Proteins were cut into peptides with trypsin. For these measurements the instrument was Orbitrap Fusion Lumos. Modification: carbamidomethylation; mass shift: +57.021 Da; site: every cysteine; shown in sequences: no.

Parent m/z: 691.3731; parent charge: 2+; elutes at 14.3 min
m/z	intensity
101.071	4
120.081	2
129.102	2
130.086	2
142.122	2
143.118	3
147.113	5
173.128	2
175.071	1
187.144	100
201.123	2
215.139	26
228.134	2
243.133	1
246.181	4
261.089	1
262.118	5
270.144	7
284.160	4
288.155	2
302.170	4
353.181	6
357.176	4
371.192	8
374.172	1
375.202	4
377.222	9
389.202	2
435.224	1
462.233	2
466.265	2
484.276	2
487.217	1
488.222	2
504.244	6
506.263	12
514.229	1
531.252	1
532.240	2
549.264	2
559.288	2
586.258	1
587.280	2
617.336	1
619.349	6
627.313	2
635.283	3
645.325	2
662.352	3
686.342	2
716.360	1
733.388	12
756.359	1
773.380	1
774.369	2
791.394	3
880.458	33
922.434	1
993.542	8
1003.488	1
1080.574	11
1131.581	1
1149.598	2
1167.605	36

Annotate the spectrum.
y1 (147.113) | y2 (246.181) | y3 (377.222) | y4 (506.263) | y5 (619.349) | y6 (733.388) | y7 (880.458) | y8 (993.542) | y9 (1080.574) | y10 (1167.605) | b2 (215.139) | b3 (302.170) | b4 (389.202) | y1-18 (129.102) | y1-17 (130.086) | y6-17 (716.360) | y10-18 (1149.598) | b3-18 (284.160) | b4-18 (371.192) | b5-18 (484.276) | a2 (187.144) | internal LS-28 (173.128) | internal SS (175.071) | internal LS (201.123) | internal NI (228.134) | internal IE (243.133) | internal EM (261.089) | internal FN (262.118) | internal LSS-18 (270.144) | internal LSS (288.155) | internal NIE (357.176) | internal IEM (374.172) | internal IFN (375.202) | internal SSIF (435.224) | internal SIFN (462.233) | internal FNIE (504.244) | imm F (120.081)

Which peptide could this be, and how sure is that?
1) TLSSIFNIEMVK: almost certain, 99%

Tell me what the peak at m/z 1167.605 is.
Assignment for m/z 1167.605: y10, i.e. the last 10 residues (SSIFNIEMVK), charge 1+.

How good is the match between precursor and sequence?
Calculated m/z 691.3734 implies an error of -0.5 ppm.